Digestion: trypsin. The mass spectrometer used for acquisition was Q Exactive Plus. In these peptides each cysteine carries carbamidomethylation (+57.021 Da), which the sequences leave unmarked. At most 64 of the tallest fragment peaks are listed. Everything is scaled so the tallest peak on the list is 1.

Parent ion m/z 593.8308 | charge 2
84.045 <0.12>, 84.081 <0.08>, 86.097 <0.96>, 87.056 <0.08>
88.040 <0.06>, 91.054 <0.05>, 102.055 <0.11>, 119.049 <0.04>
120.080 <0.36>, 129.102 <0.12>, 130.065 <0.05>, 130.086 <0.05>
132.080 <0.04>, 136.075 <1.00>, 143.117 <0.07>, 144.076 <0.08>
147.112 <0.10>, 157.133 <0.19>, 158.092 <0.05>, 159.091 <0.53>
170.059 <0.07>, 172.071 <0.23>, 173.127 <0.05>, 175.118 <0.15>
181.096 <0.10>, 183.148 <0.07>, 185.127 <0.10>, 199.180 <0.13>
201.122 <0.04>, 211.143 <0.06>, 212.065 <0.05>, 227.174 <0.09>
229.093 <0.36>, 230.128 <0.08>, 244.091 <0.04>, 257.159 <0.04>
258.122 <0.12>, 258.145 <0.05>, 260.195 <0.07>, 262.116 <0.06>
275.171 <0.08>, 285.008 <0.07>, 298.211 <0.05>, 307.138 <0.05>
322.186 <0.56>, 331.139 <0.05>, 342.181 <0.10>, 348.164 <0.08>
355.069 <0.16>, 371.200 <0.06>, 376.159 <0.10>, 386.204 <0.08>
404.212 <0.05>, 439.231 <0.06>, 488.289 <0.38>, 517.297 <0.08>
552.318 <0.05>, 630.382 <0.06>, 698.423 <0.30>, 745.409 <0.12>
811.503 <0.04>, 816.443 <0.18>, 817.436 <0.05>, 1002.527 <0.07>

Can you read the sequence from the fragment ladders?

The uncharged mass of the precursor at m/z 593.8308 (2+) is 1185.647 Da.

y series, read from the C-terminus, starting from water plus a proton (19.018):
y1 147.112: +128.094 = K
y2 275.171: +128.059 = Q
y3 404.212: +129.041 = E
y4 517.297: +113.085 = L/I
y5 630.382: +113.085 = L/I
y6 745.409: +115.027 = D
y7 816.443: +71.034 = A
y8 1002.527: +186.084 = W
The gap from the last y ion to the whole peptide (MH+) is 184.13, which corresponds to possibly A + L/I

Partial sequence: <gap 184.13>WADLLEQK. L = Leu or Ile.

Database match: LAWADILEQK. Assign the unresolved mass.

LA accounts for the 184.13 gap (calc. 184.121).
Peptide mass: 1185.639 Da (calculated).

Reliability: probable, 90%
Peak assignments: Imm-L/I (86.097), Imm-W (159.091), a2 (157.133), y7 (816.443), y6 (745.409), Imm-E-H2O (84.045), y1-H2O (129.102), Imm-E (102.055), b2 (185.127), y1 (147.112), Imm-K-NH3 (84.081), y4 (517.297), y2 (275.171), y3-H2O (386.204), y8 (1002.527), Imm-D (88.040), y5 (630.382), y1-NH3 (130.086), y2-NH3 (258.145), y3 (404.212), y2-H2O (257.159)